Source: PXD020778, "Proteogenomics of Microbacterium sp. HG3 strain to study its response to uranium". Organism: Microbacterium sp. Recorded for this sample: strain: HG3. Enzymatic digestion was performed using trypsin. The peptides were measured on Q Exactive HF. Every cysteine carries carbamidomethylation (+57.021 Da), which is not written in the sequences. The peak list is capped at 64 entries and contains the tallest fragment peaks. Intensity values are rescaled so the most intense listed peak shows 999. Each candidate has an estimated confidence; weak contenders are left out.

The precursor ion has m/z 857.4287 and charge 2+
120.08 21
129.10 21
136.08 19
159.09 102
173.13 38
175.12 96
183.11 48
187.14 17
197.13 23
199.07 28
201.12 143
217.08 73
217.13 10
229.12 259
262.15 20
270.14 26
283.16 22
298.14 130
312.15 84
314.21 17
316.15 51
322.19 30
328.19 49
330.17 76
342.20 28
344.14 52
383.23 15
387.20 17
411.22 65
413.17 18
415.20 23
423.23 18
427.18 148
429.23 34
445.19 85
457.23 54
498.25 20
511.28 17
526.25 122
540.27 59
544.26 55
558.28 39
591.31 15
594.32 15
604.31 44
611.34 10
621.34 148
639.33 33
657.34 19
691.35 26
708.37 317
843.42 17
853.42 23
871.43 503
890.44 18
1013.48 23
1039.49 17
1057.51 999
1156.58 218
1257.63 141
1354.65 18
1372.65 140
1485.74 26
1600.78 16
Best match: IDIDTVWYSPTTFR
Match confidence: near certain
Alternatives: nothing close
PTMs: none | Calculated mass: 1712.8410 Da | Share of listed intensity explained: 83% | Backbone bonds with an ion: 11 of 13 | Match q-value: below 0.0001 | Precursor neutral mass: 1712.843 Da | Order not shown by the fragments: I1-D2, P10-T11
Annotated peaks: 1057.51 = y8 | 871.43 = y7 | 708.37 = y6 | 229.12 = b2 | 1156.58 = y9 | 621.34 = y5 | 201.12 = a2 | 1257.63 = y10 | 1372.65 = y11 | 298.14 = internal DTV-18 | 159.09 = imm(W) | 175.12 = y1 | 445.19 = internal DIDT | 312.15 = internal IDT-18 | 330.17 = internal IDT | 217.08 = internal DT | 540.27 = b5-18 | 457.23 = b4 | 344.14 = internal DID | 316.15 = internal DTV | 604.31 = y5-17 | 558.28 = b5 | 429.23 = a4 | 639.33 = b6-18 | 322.19 = y2 | 342.20 = b3 | 199.07 = internal DT-18 | 1485.74 = y12 | 691.35 = y6-17 | 853.42 = y7-18 | 120.08 = imm(F) | 136.08 = imm(Y) | 657.34 = b6 | 1354.65 = y11-18 | 423.23 = y3 | 387.20 = internal TVW | 314.21 = a3 | 843.42 = b7 | 1039.49 = y8-18